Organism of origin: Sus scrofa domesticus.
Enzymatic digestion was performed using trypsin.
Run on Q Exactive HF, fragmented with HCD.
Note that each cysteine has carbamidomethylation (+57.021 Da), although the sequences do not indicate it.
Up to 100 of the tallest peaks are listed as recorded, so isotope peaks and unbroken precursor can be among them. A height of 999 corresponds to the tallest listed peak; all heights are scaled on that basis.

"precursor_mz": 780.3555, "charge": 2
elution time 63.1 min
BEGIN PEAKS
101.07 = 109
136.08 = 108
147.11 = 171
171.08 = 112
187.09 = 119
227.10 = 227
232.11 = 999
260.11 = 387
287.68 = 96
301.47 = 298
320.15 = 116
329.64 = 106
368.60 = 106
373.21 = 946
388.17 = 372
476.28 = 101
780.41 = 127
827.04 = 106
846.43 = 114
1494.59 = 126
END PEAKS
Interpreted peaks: y1 147.11, y3 373.21, y8 846.43, b2 260.11, b3 388.17, a2 232.11, internal-PE 227.10, Q immonium 101.07, Y immonium 136.08
ID: CVQYYEGSTVPEK
Probability correct: 0.90
Formula: C68H102N16O24S; Theoretical neutral mass: 1558.6974 Da; Bond coverage: 5 of 12; Neutral mass: 1558.696 Da; Order taken from the database: C1-V2, E6-V10, P11-E12